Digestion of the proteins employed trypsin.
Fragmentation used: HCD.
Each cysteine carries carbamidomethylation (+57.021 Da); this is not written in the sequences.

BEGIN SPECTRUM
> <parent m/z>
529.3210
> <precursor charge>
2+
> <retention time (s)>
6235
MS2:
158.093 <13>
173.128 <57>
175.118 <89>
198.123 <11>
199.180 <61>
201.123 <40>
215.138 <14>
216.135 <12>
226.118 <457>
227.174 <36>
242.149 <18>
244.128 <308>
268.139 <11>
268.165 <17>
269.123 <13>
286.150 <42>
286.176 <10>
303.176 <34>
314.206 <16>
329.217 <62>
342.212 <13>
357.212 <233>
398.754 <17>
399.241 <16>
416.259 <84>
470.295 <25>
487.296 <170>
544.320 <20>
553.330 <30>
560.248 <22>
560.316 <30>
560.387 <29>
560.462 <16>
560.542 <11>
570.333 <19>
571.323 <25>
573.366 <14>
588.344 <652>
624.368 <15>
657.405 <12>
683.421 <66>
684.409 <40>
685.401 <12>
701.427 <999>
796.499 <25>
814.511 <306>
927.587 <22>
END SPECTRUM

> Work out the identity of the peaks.
158.093: y1-NH3 | 175.118: y1 | 199.180: internal LI-CO | 215.138: internal LT | 216.135: a2 | 226.118: b2-H2O | 227.174: internal LI | 242.149: internal LQ | 244.128: b2 | 268.165: internal LTA-H2O | 286.150: y2-NH3 | 286.176: internal LTA | 303.176: y2 | 329.217: a3 | 342.212: y6-H2O++ | 357.212: b3 | 398.754: y7-H2O++ | 416.259: y3 | 470.295: b4 | 487.296: y4 | 553.330: b5-H2O | 570.333: y5-H2O | 571.323: y5-NH3 | 588.344: y5 | 624.368: b6-H2O | 683.421: y6-H2O | 701.427: y6 | 796.499: y7-H2O | 814.511: y7 | 927.587: y8

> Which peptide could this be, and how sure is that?
(+43.01)-SLILTALQR, firm, 99%

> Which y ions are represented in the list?
y1, y2, y3, y4, y5, y6, y7 and y8.

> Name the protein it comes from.
Importin-4 (IPO4, Q8TEX9), residues 82 to 90.